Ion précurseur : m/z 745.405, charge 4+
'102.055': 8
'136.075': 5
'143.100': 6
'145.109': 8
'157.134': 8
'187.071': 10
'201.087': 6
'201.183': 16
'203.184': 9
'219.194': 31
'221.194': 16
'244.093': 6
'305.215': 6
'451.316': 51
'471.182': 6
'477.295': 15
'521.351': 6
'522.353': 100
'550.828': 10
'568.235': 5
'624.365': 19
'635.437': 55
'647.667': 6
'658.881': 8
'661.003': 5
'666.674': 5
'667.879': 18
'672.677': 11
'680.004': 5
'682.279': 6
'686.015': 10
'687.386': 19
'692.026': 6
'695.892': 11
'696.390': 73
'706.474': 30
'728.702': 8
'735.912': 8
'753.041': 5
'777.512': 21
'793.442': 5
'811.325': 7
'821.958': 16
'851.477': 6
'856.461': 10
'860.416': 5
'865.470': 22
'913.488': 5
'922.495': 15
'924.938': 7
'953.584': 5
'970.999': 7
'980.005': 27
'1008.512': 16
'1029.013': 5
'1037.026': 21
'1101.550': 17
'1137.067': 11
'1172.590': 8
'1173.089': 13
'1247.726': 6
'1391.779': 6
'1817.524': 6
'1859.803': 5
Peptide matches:
1. [+304.2054]-K[+304.2054]TDFFSGPPGSNDGGEAAIAK[+304.2054] | 99%
Mods: an iTRAQ 8-plex tag on the N-terminus, an iTRAQ 8-plex tag on K1 and an iTRAQ 8-plex tag on K21; Molecular formula: C111[13C]21H208N33[15N]3O41; Theoretical neutral mass: 2977.5913 Da; Explained intensity: 76%; Bond coverage: 17 of 20; Order not fixed by the main ion series: K1-D3
Fragment matches: E immonium at 102.055, int GE at 187.071, int EA at 201.087, int GGE at 244.093, whole tag at 305.215, y1 at 451.316, int PGSND at 471.182, b3^2 at 477.295, y2 at 522.353, b4^2 at 550.828, int PPGSND at 568.235, b5^2 at 624.365, y3 at 635.437, b6-18^2 at 658.881, b6^2 at 667.879, b7-18^2 at 687.386, b7^2 at 696.390, y4 at 706.474, b8-18^2 at 735.912, y5 at 777.512, b9^2 at 793.442, b10^2 at 821.958, b11-18^2 at 856.461, b11^2 at 865.470, b12-18^2 at 913.488, b12^2 at 922.495, b3 at 953.584, b13-18^2 at 970.999, b13^2 at 980.005, b14^2 at 1008.512, b15^2 at 1037.026, b16^2 at 1101.550, b17^2 at 1137.067, b18^2 at 1172.590, b18^2 M+1 at 1173.089, b5 at 1247.726, b7 at 1391.779

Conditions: The sample material stems from Phaeodactylum tricornutum. Experimental condition: material: cells; fraction: fraction 1. Acquired on LTQ Orbitrap Velos.